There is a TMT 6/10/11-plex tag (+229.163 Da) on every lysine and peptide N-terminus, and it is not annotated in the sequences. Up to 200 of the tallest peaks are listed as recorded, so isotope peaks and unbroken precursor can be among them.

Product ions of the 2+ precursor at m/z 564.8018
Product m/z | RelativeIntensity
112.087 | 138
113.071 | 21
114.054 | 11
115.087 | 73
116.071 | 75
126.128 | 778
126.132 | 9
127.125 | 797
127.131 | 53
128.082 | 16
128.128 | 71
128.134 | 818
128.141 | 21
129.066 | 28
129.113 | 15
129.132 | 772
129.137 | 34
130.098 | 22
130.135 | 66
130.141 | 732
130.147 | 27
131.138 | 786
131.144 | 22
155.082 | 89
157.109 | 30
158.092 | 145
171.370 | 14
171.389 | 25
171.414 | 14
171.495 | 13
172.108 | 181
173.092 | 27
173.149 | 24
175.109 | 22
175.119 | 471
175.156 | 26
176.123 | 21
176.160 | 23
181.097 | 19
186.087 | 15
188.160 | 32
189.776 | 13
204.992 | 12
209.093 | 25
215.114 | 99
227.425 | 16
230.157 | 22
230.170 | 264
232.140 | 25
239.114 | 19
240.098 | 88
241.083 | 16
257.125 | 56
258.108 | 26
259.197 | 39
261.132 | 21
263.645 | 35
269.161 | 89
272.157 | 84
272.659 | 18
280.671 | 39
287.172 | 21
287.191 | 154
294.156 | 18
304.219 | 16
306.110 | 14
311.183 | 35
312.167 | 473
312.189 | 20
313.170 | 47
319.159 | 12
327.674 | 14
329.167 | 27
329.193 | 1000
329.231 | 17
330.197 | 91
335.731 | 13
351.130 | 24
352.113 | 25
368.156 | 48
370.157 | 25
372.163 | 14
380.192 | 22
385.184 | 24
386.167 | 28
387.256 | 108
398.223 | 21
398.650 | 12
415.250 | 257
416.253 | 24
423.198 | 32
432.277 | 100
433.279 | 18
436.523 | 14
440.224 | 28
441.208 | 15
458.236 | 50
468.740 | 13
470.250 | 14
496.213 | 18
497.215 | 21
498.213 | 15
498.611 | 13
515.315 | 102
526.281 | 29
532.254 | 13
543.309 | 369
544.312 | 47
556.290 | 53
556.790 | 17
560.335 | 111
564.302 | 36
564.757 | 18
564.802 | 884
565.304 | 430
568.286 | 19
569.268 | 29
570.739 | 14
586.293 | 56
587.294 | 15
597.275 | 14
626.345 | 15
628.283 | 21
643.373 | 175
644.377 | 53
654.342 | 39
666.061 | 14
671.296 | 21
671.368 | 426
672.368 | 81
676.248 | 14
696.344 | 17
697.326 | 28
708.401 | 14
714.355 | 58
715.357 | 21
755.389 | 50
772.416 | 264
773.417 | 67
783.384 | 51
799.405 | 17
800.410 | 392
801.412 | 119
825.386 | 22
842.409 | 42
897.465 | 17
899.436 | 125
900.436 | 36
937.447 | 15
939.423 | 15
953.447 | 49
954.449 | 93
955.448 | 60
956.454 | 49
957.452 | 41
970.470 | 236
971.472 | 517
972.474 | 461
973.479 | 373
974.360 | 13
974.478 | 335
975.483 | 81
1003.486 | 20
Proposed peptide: GQQQEPGR (firm, 99%)
Formula: C43[13C]4H78N15[15N]O16; Error: +0.4 ppm; Cleavages seen: 7 of 7; From protein: Bromodomain adjacent to zinc finger domain protein 1A (BAZ1A, Q9NRL2); Residues: 1286-1293; Precursor neutral mass: 1127.589 Da; Order not fixed by the main ion series: none
Marked peaks:
112.09 immonium R-NH3
126.13 reporter
126.13 reporter
127.13 reporter
127.13 reporter
128.13 reporter
128.13 reporter
128.14 reporter
129.11 immonium R
129.13 reporter
129.14 reporter
130.14 reporter
130.14 reporter
130.15 reporter
131.14 reporter
131.14 reporter
155.08 PG internal
157.11 y1-H2O
158.09 y1-NH3
175.12 y1
176.12 y1+i
215.11 y2-NH3
230.17 whole tag
232.14 y2
240.10 QE-H2O internal
257.13 QQ internal
258.11 QE internal
259.20 a1
287.19 b1
311.18 y3-H2O
312.17 y3-NH3
313.17 y3-NH3+i
329.19 y3
330.20 y3+i
368.16 QQE-H2O internal
385.18 QQQ internal
386.17 QQE internal
387.26 a2
398.22 b2-NH3
415.25 b2
416.25 b2+i
440.22 y4-H2O
441.21 y4-NH3
458.24 y4
515.32 a3
526.28 b3-NH3
543.31 b3
544.31 b3+i
556.29 prec-NH3(2+)
556.79 prec-NH3(2+)+i
564.80 prec(2+)
565.30 prec(2+)+i
568.29 y5-H2O
569.27 y5-NH3
586.29 y5
587.29 y5+i
643.37 a4
644.38 a4+i
654.34 b4-NH3
671.37 b4
672.37 b4+i
696.34 y6-H2O
697.33 y6-NH3
714.36 y6
715.36 y6+i
772.42 a5
773.42 a5+i
783.38 b5-NH3
800.41 b5
801.41 b5+i
825.39 y7-NH3
842.41 y7
897.47 b6

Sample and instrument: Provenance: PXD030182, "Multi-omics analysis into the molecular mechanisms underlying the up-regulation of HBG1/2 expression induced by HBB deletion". The sample comes from Homo sapiens. Conditions of this sample: strain: HUDEP2; material: cells; mixed conditions: wild type and HBB knockout. Digest: trypsin. Note that the data were acquired on LTQ Orbitrap with HCD fragmentation.